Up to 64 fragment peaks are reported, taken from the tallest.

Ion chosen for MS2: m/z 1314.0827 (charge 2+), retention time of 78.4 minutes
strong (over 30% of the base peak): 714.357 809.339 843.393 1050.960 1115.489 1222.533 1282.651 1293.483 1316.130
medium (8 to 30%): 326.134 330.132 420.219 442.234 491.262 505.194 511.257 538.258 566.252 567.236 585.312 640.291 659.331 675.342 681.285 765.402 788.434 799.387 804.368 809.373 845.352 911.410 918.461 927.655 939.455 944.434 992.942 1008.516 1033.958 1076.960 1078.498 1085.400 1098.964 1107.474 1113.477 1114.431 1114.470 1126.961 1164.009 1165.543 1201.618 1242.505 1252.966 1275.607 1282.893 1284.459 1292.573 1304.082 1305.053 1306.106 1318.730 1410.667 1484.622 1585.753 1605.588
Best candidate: SVNLDQWTAEQIQC[Propionamide]MQDM[Oxidation]GNTK - 0.90
Chemical formula: C107H171N31O40S3
Theoretical neutral mass: 2626.1462 Da
Share of listed intensity explained: 20%
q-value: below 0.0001
Species: Homo sapiens
Observed mass: 2626.151 Da
Ion assignments:
843.393,b7
809.339,y7
681.285,y6
1107.474,y18^2
1114.431,y9
566.252,y5
640.291,b6-17
511.257,b5-18
944.434,b8
1098.964,y18-17^2
1164.009,y19^2
1242.505,y10
1305.053,precursor-18^2

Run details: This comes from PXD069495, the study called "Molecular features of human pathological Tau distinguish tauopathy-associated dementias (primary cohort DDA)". The sample comes from Homo sapiens. Sample conditions: material: cerebral cortex; clinical group: Alzheimer disease; extract: sarkosyl-insoluble fraction. Proteins were cut into peptides with trypsin. Run on timsTOF Pro.